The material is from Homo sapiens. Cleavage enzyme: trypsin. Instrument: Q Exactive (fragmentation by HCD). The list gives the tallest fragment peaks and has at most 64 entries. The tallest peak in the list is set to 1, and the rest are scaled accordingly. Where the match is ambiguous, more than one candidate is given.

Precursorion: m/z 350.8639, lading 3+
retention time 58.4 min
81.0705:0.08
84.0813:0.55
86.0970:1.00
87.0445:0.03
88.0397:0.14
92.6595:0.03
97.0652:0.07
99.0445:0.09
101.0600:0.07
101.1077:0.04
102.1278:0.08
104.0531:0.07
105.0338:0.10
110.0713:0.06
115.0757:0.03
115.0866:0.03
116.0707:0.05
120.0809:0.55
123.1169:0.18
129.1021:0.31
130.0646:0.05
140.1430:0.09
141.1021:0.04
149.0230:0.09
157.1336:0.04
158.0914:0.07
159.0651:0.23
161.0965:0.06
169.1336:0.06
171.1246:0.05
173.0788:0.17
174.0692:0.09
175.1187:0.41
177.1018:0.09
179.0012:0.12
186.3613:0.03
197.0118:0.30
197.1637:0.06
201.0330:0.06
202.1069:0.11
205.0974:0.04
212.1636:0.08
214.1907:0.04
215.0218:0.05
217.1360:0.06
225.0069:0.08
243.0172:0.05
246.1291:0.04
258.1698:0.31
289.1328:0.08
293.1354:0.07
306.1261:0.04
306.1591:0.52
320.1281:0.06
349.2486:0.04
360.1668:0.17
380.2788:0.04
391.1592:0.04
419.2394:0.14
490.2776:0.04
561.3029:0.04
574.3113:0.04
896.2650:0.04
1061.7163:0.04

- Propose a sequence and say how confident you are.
  KIGFDAIMR (0.99)

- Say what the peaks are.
  84.0813 (imm. K-NH3), 86.0970 (imm. L/I), 88.0397 (imm. D), 101.1077 (a1), 104.0531 (imm. M), 120.0809 (imm. F), 141.1021 (b3-H2O++), 158.0914 (y1-NH3), 175.1187 (y1), 214.1907 (a2), 289.1328 (y2-NH3), 306.1591 (y2), 391.1592 (GFDA internal), 419.2394 (y3), 490.2776 (y4), 561.3029 (b5)

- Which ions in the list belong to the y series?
  y1, y2, y3 and y4.

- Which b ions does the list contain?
  b5.

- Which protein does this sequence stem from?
  Protein transport protein Sec24D (SEC24D, O94855), residues 684 to 692.